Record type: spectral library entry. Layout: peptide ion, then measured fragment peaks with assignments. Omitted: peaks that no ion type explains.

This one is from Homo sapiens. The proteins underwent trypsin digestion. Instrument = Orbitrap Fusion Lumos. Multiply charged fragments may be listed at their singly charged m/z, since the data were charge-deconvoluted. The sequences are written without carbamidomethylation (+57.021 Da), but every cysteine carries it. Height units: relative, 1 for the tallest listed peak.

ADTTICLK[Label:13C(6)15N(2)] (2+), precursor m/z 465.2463
155.127 ... 0.13 [y1]
159.076 ... 0.26 [a2]
187.071 ... 0.37 [b2]
274.124 ... 0.14 [internal-IC]
428.242 ... 0.52 [y3]
541.326 ... 0.81 [y4]
642.374 ... 0.81 [y5]
743.421 ... 1.00 [y6]
840.438 ... 0.65 [y7-H2O]
858.448 ... 0.31 [y7]
Probability correct: 0.99